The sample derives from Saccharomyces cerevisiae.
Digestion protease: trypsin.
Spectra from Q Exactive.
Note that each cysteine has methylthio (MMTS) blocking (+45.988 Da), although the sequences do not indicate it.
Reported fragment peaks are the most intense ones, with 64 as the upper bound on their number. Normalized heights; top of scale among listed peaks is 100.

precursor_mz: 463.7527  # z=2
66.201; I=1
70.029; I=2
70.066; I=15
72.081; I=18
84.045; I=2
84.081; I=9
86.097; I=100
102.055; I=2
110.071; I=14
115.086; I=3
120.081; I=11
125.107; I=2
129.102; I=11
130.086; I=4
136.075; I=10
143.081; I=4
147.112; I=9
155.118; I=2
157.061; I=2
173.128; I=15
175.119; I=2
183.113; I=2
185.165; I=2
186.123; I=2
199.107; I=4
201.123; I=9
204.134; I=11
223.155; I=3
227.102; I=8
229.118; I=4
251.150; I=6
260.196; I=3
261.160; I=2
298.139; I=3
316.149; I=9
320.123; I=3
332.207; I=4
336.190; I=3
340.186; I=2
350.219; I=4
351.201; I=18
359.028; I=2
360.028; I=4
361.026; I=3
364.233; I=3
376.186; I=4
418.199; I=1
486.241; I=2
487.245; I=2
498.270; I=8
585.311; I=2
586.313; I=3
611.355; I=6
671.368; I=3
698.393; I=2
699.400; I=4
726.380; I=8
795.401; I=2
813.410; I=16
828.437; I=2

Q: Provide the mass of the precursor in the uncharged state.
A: In daltons, 925.491, from (m/z − 1.00728) × 2.

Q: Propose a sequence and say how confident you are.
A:
- LSDLFFGK 99%

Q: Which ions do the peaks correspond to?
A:
mz,ion
147.112,y1
204.134,y2
351.201,y3
498.270,y4
611.355,y5
726.380,y6
813.410,y7
201.123,b2
316.149,b3
129.102,y1-H2O
130.086,y1-NH3
186.123,y2-H2O
795.401,y7-H2O
183.113,b2-H2O
298.139,b3-H2O
173.128,a2
229.118,int(DL)
261.160,int(LF)
376.186,int(DLF)
84.081,imm K-NH3
86.097,imm L/I
120.081,imm F